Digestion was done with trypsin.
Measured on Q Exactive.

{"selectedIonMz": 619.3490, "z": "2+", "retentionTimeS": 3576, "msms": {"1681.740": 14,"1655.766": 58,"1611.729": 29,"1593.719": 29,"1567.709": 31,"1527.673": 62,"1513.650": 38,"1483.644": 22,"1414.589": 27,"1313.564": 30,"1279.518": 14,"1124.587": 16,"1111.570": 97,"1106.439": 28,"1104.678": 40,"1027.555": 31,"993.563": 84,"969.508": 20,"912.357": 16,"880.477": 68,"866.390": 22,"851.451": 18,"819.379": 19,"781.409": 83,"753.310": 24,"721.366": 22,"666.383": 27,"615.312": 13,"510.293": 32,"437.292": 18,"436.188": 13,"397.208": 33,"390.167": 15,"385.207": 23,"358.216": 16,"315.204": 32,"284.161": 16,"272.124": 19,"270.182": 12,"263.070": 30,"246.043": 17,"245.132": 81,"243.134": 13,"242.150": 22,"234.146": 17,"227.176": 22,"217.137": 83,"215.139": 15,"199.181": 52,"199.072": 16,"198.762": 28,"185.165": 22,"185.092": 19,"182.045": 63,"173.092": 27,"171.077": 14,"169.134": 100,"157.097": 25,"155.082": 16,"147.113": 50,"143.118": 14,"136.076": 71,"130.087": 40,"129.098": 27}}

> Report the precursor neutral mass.
1236.683 Da, which is the difference m/z − 1.00728 multiplied by 2.

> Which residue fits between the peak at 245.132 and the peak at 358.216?
A gap of 113.084 fits leucine or isoleucine (L/I), residue mass 113.084.

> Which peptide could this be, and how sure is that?
LMLVDGVLYSK
Estimated confidence: high, 99%

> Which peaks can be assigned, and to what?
{"130.087": "y1-NH3", "136.076": "Imm-Y", "147.113": "y1", "217.137": "a2", "234.146": "y2", "245.132": "b2", "270.182": "internal-GVL", "272.124": "internal-VDG", "358.216": "b3", "385.207": "internal-LVDG", "397.208": "y3", "510.293": "y4", "666.383": "y6", "781.409": "y7", "880.477": "y8", "993.563": "y9"}

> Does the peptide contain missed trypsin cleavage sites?
Zero.

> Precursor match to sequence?
The calculated m/z is 619.3467, so the error is +3.8 ppm.

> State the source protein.
Signal peptidase I (lepB, A0A0B7GS14, Treponema phagedenis), residues 268 to 278.